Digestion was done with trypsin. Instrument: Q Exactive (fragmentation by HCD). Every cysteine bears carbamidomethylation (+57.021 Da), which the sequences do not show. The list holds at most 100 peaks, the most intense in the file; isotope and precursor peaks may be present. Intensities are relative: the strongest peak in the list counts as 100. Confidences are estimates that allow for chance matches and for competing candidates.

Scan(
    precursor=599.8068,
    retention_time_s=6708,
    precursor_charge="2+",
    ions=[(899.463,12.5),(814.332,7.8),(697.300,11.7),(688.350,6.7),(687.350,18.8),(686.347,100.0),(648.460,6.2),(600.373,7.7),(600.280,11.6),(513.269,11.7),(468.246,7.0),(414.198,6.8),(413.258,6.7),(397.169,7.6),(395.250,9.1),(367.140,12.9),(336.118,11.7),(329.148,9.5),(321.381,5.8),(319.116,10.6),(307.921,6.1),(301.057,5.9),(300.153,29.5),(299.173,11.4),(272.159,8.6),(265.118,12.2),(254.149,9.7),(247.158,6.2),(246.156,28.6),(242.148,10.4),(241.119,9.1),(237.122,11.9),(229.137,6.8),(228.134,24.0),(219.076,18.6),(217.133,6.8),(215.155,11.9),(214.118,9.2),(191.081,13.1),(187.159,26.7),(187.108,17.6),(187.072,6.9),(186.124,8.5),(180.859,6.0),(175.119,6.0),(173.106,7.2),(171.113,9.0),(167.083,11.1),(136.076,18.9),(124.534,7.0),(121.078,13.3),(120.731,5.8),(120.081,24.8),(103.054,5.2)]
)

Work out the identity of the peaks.
175.119 y1 +R
246.156 y2 +A
686.347 y6
899.463 y8 +NV
187.072 b2 +AD
300.153 b3 +L
414.198 b4 +N
513.269 b5 +V
397.169 b4-NH3
272.159 a3
247.158 y2 13C
687.350 y6 13C
688.350 y6 13C2

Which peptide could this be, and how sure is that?
ADLNVPLDDAR [99%]

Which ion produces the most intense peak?
m/z 686.347 is identified as y6, representing the last 6 residues (PLDDAR), charge 1+.

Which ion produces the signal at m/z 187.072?
m/z 187.072 is labelled b2, which refers to the first 2 residues (AD), charge 1+.

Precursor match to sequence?
Since the calculated m/z is 599.8068, the error works out to +0.1 ppm.

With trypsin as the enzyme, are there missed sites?
Zero.